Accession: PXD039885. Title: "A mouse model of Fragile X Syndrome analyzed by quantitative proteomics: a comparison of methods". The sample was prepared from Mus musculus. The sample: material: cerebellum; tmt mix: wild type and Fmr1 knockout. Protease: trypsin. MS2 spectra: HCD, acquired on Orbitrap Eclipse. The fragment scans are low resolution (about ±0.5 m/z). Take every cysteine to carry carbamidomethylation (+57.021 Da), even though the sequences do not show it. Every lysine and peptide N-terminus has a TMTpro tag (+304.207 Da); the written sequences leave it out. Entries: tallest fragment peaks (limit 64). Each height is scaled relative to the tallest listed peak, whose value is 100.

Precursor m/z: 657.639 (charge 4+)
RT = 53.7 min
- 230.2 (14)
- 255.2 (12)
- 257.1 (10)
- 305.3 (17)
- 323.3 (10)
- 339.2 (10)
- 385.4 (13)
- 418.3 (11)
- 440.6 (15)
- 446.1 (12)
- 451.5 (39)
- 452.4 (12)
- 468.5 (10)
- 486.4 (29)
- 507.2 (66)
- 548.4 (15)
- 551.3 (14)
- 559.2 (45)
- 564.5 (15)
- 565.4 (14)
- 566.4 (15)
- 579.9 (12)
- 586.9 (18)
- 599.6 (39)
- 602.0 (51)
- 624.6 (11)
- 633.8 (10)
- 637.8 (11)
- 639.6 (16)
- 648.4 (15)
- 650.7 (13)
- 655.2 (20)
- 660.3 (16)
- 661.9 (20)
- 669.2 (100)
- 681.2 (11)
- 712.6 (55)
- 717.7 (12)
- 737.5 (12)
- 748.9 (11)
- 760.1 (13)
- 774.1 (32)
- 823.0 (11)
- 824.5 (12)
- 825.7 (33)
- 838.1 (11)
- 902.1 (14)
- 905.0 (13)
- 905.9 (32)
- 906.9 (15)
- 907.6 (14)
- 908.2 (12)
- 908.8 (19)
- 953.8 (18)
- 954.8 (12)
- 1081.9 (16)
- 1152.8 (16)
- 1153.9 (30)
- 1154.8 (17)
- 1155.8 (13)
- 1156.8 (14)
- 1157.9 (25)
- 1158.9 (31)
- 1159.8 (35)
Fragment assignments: y3 +LPR at 385.4, y4 +T at 486.4, y5 +I at 599.6, y6 +L at 712.6, y7 +I at 825.7, y8 +Q at 953.8, y9 +Q at 1081.9, b9²⁺ at 669.2, b10²⁺ +P at 717.7, b11²⁺ +I at 774.1, b12²⁺ +Q at 838.1, b12³⁺ at 559.2, b13²⁺ +Q at 902.1, b13³⁺ at 602.0, y8+i at 954.8
Hits:
* LENPADRVHPIQQILITLPR, near certain, 99%
Modified residues: only the fixed ones | Chemical formula: C112[13C]7H200N32[15N]2O32 | Explained intensity: 37% | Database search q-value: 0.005 | Species: Mus musculus | Precursor neutral mass: 2626.527 Da | Residues the ladder does not order: L1-H9, L18-R20